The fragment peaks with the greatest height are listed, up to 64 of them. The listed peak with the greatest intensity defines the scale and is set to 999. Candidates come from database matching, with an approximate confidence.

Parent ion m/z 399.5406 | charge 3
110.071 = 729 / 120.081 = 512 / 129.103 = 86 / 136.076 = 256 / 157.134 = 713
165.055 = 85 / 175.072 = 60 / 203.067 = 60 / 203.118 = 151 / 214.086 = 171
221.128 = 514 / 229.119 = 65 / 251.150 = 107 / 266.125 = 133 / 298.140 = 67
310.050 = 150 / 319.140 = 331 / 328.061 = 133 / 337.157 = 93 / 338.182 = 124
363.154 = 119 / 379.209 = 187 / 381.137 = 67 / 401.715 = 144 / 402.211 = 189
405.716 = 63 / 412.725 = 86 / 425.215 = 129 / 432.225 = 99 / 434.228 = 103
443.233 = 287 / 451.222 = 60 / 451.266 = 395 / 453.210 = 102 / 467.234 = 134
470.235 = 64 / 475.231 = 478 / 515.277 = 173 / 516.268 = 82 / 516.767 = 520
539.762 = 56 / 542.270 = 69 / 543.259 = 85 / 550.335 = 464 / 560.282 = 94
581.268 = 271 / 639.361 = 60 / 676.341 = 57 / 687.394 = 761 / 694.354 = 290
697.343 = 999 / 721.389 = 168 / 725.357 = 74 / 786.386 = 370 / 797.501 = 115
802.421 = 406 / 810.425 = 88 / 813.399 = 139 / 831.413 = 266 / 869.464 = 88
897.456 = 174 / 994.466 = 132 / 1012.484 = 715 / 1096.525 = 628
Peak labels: 110.071: immonium H, 136.076: immonium Y, 157.134: a2, 319.140: y2, 379.209: int(IHQ), 405.716: y6^2+, 432.225: y3, 453.210: int(DSIH), 516.268: int(HQLH), 542.270: y4-H2O, 543.259: y4-NH3, 560.282: y4, 697.343: y5, 810.425: y6, 897.456: y7, 994.466: y8-H2O, 1012.484: y8
Putative peptide: AIDSIHQLHY
Certainty: 99%
Alternatives: -
Elemental formula: C54H81N15O16; Theoretical neutral mass: 1195.5986 Da; Error: +1.2 ppm; Bond coverage: 7 of 9; Taxon: Homo sapiens; Neutral mass: 1195.600 Da
Likely interfering peptide: TFM(+15.99)DHVLRY (3+), giving 338.182: y2, 451.266: y3, 550.335: y4, 687.394: y5, 802.421: y6, 1096.525: y8

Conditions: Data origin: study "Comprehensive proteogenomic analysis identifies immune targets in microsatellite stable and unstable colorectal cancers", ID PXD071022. The origin of the sample is Homo sapiens. Take into account that no protease digestion was applied to these peptides. The mass spectrometer used for acquisition was Orbitrap Ascend.